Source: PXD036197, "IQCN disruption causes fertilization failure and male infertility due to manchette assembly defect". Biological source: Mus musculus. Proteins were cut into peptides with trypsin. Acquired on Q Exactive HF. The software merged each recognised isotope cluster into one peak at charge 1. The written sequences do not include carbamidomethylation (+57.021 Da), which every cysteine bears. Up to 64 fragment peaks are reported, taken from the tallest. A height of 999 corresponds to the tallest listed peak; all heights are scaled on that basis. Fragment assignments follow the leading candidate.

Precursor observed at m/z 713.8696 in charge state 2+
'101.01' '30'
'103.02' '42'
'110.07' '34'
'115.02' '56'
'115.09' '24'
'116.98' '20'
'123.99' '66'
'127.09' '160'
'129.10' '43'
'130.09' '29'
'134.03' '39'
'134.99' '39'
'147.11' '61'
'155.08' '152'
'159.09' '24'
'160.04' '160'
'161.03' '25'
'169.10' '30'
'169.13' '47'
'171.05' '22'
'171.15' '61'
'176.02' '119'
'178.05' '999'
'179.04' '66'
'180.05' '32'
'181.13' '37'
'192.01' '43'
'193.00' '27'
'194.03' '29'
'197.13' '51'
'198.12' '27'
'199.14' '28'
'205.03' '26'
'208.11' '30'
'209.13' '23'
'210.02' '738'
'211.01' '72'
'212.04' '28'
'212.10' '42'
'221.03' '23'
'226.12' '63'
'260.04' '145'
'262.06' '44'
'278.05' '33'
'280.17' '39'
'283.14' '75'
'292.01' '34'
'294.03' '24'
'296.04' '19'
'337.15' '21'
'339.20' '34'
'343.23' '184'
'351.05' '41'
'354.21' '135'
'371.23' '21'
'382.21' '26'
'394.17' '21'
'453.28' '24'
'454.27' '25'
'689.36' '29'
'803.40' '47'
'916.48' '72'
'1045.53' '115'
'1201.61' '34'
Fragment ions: 147.11 -> y1+, 343.23 -> y3+, 689.36 -> y6+, 803.40 -> y7+, 916.48 -> y8+, 1045.53 -> y9+, 1201.61 -> y11+, 155.08 -> b2+, 226.12 -> b3+, 283.14 -> b4+, 382.21 -> b5+, 129.10 -> y1-H2O+, 130.09 -> y1-NH3+, 453.28 -> y4-H2O+, 454.27 -> y4-NH3+, 208.11 -> b3-H2O+, 127.09 -> a2+, 198.12 -> a3+, 354.21 -> a5+
Best match: GPAGVELNSMQPVK
Match confidence: 99%
Monoisotopic mass: 1425.7286 Da; Mass error: -2.8 ppm; Backbone bonds with an ion: 9 of 13; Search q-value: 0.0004; From protein: Solute carrier family 2, facilitated glucose transporter member 3 (Slc2a3, P32037); Order taken from the database: G1-P2, S9-Q11, P12-V13